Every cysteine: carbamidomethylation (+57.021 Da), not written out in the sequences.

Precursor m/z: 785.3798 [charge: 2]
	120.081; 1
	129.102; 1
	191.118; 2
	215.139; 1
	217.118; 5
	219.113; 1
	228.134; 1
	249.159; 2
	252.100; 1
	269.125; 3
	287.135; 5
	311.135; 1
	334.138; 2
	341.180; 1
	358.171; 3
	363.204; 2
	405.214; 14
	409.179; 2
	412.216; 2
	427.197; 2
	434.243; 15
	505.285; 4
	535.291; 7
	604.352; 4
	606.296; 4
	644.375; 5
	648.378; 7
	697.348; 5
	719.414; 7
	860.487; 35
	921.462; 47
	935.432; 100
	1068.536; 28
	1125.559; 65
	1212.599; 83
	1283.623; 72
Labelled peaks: 434.243 y4, 535.291 y5 +T, 648.378 y6 +L, 719.414 y7 +A, 921.462 y9 +SD, 1068.536 y10 +F, 1125.559 y11 +G, 1212.599 y12 +S, 1283.623 y13 +A, 287.135 b3 +ASQ, 358.171 b4 +A, 129.102 y1-H2O, 697.348 y14-H2O²⁺, 269.125 b3-H2O, 427.197 b5-H2O, 215.139 internal-LT, 120.081 immonium F
Peptide call: ASQASGFSDALTGMVK
Confidence: 99%
PTMs: none
Chemical formula: C66H108N18O24S
Bond coverage: 9 of 15
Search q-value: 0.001
Organism: Homo sapiens

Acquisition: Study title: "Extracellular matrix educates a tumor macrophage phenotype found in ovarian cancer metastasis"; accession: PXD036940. The sample comes from Homo sapiens. Sample details: clinical group: ovarian cancer metastasis; extract: ECM enrichment, urea solubilization, trypsin digest. Proteins were cut into peptides with trypsin. Instrument = Q Exactive.